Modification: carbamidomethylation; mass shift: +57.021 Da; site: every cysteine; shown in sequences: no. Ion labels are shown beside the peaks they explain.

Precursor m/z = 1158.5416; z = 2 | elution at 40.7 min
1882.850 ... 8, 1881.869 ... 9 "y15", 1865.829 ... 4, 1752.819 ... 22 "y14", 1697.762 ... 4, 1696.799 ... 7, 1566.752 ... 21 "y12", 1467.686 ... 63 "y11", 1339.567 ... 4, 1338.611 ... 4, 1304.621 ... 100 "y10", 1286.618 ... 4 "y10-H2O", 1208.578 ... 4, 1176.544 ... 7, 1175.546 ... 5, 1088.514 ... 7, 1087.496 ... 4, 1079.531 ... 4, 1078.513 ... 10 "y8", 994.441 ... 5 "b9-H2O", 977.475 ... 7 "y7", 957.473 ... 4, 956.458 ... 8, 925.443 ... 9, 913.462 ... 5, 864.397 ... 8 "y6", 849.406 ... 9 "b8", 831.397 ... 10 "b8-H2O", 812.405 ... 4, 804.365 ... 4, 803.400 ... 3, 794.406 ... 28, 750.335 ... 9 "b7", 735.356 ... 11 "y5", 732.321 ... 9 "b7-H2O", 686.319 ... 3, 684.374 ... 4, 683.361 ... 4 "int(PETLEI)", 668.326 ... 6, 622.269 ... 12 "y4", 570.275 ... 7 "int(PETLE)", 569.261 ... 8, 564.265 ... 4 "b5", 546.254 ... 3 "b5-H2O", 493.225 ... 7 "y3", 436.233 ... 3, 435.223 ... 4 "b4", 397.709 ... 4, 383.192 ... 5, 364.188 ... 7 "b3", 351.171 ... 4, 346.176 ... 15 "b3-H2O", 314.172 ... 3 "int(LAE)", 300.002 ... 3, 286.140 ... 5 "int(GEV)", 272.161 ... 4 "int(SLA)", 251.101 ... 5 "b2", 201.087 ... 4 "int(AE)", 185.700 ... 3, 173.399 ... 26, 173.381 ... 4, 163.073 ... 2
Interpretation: YSLAEGEVYPETLEIECWK (confidence 99%)
Elemental formula: C105H154N22O35S; From protein: 3-phenylpropionate/cinnamic acid dioxygenase ferredoxin subunit (hcaC, A0A0D8FYA2); Protein positions: 46-64; Taxon: Ferrimicrobium acidiphilum

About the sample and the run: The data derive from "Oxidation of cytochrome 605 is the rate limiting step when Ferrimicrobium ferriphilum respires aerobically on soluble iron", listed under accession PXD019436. This sample is of Ferrimicrobium acidiphilum DSM 19497 origin. Sample details: run type: fraction series; strain: DSM 19497; material: cells; fraction: basic reverse phase fraction 08. The digesting enzyme was trypsin. MS instrument: Orbitrap Fusion | fragmentation: HCD.